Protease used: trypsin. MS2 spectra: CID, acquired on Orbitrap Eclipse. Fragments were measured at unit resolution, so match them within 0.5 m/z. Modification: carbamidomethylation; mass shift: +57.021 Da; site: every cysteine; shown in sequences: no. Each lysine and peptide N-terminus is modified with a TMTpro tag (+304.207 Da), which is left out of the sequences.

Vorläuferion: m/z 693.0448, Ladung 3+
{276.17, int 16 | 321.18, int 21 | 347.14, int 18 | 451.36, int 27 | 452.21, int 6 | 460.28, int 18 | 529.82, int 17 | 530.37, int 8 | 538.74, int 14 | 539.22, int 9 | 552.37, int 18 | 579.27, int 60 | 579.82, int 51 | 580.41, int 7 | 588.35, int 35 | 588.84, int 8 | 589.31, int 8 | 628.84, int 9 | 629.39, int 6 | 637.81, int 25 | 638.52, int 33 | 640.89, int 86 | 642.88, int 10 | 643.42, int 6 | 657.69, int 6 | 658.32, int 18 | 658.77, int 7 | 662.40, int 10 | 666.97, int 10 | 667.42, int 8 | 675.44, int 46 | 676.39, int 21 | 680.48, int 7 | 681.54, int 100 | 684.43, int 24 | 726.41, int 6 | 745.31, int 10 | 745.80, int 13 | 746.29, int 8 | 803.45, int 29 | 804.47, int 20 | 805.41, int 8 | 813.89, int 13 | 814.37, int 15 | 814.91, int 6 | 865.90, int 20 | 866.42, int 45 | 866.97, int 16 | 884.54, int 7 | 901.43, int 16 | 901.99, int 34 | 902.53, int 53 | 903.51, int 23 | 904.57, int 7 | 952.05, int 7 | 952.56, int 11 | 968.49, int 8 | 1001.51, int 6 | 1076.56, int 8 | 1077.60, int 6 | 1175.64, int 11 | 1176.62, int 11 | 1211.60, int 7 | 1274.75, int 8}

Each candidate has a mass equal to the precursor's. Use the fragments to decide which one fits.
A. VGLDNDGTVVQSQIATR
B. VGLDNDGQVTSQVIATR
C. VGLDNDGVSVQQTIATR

Choice A (VGLDNDGTVVQSQIATR).

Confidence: confident, 99%
Explained peaks: y2 at 276.17, y3 at 347.14, y4 at 460.28, y5 at 588.35, y6 at 675.44, y8 at 902.53, y9 at 1001.51, b8 at 1076.56, b8++ at 538.74, b9 at 1175.64, b12++ at 745.80, b14++ at 866.42, b16++ at 952.05, y6-NH3 at 658.32, y8-H2O at 884.54, b8-H2O++ at 529.82, b9-H2O++ at 579.27, b10-H2O++ or y12-H2O++ at 628.84, y12++ or b10++ at 637.81, y7 or b5 at 803.45, b6-NH3 or b15++ at 901.43, y12 or b10 at 1274.75, y6 M+1 at 676.39, y8 M+1 at 903.51, b8 M+1 at 1077.60